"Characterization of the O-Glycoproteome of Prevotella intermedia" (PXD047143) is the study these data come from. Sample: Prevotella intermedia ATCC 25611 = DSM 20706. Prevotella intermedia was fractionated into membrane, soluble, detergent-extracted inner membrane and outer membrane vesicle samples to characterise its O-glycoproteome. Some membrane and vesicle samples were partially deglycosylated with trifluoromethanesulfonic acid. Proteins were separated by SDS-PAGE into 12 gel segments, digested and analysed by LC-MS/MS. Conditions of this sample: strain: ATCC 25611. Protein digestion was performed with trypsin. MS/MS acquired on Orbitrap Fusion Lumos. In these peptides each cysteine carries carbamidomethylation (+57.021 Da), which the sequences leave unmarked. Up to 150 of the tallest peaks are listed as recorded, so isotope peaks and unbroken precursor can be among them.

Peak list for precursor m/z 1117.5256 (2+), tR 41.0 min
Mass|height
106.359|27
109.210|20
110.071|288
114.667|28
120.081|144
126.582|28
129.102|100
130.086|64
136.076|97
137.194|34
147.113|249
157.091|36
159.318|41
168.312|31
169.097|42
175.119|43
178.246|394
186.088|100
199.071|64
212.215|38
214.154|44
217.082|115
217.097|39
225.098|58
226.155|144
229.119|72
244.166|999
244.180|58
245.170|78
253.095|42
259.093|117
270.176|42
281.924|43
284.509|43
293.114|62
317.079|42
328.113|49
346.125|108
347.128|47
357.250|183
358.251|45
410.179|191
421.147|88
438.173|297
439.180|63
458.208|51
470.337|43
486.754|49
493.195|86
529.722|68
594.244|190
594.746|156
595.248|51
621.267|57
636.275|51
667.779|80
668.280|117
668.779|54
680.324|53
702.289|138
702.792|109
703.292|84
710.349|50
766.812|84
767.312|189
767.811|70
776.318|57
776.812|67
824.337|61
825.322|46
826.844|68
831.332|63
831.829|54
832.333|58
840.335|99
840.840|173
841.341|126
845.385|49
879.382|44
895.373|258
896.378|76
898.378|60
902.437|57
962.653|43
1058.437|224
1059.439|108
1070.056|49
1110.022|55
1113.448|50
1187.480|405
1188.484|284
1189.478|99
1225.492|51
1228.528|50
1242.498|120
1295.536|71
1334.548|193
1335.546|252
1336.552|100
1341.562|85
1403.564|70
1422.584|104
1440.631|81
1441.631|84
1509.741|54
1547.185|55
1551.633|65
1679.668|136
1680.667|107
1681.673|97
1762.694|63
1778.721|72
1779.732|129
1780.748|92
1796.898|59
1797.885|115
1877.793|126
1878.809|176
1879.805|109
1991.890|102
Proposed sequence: NADHPTMGAYEFSEEVVIPK
Certainty: 99%
PTMs: none
Calculated monoisotopic mass: 2233.0361 Da
Precursor mass error: +0.2 ppm
Explained intensity: 74%
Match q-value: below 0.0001
Residues the ladder does not order: N1-A2, D3-H4, P5-T6, S13-E15
Fragment ions: H immonium at 110.071, F immonium at 120.081, y1-18 at 129.102, y1-17 at 130.086, Y immonium at 136.076, y1 at 147.113, b2 at 186.088, internal SE-18 at 199.071, internal SE at 217.082, internal DH-28 at 225.098, y2-18 at 226.155, internal EV at 229.119, y2 at 244.166, y2 isotope at 245.170, internal DH at 253.095, internal EE at 259.093, internal YE at 293.114, internal SEE-18 at 328.113, internal SEE at 346.125, internal SEE isotope at 347.128, y3 at 357.250, y3 isotope at 358.251, a4 at 410.179, b4-17 at 421.147, b4 at 438.173, b4 isotope at 439.180, internal PTMGA at 458.208, internal EFSE at 493.195, b10(2+) at 529.722, b11(2+) at 594.244, b11(2+) isotope at 594.746, b11(2+) 2nd isotope at 595.248, internal PTMGAY at 621.267, b6 at 636.275, b12(2+) at 667.779, b12(2+) isotope at 668.280, b12(2+) 2nd isotope at 668.779, b13-18(2+) at 702.289, b13-18(2+) isotope at 702.792, b13-18(2+) 2nd isotope at 703.292, b14-18(2+) at 766.812, b7 at 767.312, b8 at 824.337, b15-18(2+) at 831.332, b15-18(2+) isotope at 831.829, b15-18(2+) 2nd isotope at 832.333, b15(2+) at 840.335, b15(2+) isotope at 840.840, b15(2+) 2nd isotope at 841.341, b9 at 895.373, b9 isotope at 896.378, b10 at 1058.437, b10 isotope at 1059.439, b11 at 1187.480, b11 isotope at 1188.484, b11 2nd isotope at 1189.478, b12 at 1334.548, b12 isotope at 1335.546, b12 2nd isotope at 1336.552, b13-18 at 1403.564, b15 at 1679.668, b15 isotope at 1680.667, b15 2nd isotope at 1681.673, b16 at 1778.721, b16 isotope at 1779.732, b16 2nd isotope at 1780.748, b17 at 1877.793, b17 isotope at 1878.809, b17 2nd isotope at 1879.805